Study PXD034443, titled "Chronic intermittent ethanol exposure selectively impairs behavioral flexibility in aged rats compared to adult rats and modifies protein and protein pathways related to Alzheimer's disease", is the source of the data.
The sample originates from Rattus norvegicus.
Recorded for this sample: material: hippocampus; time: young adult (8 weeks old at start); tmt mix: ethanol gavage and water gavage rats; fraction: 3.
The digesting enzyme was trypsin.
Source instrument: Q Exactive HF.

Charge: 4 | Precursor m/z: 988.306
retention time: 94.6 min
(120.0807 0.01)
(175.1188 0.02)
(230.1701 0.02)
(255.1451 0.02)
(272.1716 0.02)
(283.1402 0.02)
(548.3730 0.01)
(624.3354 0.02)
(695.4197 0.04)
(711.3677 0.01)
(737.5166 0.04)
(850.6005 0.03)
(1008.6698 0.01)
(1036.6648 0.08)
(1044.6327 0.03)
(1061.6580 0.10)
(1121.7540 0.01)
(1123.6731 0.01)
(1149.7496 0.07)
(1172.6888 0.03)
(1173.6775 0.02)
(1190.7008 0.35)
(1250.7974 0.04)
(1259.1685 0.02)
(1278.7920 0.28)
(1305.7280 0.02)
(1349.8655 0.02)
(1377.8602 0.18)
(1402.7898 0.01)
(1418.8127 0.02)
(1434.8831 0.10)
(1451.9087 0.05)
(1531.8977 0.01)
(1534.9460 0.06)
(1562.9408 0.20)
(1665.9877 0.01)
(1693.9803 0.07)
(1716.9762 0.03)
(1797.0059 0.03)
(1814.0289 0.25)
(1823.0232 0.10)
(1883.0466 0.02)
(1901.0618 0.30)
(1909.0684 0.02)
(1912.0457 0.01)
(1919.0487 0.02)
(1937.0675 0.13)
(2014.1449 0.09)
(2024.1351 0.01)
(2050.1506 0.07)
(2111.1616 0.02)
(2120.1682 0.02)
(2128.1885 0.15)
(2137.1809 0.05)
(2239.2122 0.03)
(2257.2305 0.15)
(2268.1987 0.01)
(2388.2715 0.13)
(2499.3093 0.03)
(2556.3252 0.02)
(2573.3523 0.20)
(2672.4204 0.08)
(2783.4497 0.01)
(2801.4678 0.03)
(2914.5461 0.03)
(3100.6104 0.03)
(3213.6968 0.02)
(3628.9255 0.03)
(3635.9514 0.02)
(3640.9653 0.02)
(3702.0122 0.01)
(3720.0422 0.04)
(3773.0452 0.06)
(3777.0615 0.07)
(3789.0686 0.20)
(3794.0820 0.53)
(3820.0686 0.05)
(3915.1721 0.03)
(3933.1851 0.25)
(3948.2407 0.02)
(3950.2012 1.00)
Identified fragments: y1 = 175.12; y2 = 272.17; y6 = 695.42; y9 = 1061.66; y10 = 1190.70; y11 = 1305.73; y12 = 1418.81; y13 = 1531.90; y15 = 1716.98; y16 = 1814.03; y17 = 1901.06; y18 = 2014.14; y19 = 2128.19; y20 = 2257.23; y21 = 2388.27; y23 = 2573.35; y24 = 2672.42; y25 = 2801.47; y26 = 2914.55; y28 = 3100.61; y29 = 3213.70; b1 = 737.52; b2 = 850.60; b4 = 1036.66; b5 = 1149.75; b6 = 1278.79; b7 = 1377.86; b8 = 1434.88; b9 = 1562.94; b10 = 1693.98; b11 = 1823.02; b12 = 1937.07; b13 = 2050.15; b14 = 2137.18; y2-NH3 = 255.15; y9-NH3 = 1044.63; y10-H2O = 1172.69; y10-NH3 = 1173.68; y16-NH3 = 1797.01; y17-H2O = 1883.05; y19-NH3 = 2111.16; y20-H2O = 2239.21; y22-NH3 = 2499.31; y23-NH3 = 2556.33; y25-H2O = 2783.45; b12-H2O = 1919.05; b14-NH3 = 2120.17; a4 = 1008.67; a5 = 1121.75; a6 = 1250.80; a7 = 1349.87; a9 = 1534.95; a10 = 1665.99; a12 = 1909.07; p = 3950.20; internal PGQ = 283.14; internal PGQIID = 624.34
Putative peptide: [+304.2071]-K[+304.2071]IGELEVGQMENISPGQIIDEPIRPVNIPR (0.99)
Molecular formula: C162[13C]14H295N43[15N]4O52S
Calculated mass: 3949.1956 Da
Share of listed intensity explained: 77%
Bond coverage: 22 of 29
Protein match: Unconventional myosin-Va (Myo5a, Q9QYF3)
Protein's organism: Rattus norvegicus
Precursor neutral mass: 3949.195 Da
Order not fixed by the main ion series: G3-E4, G16-Q17, P22-R24, P25-I28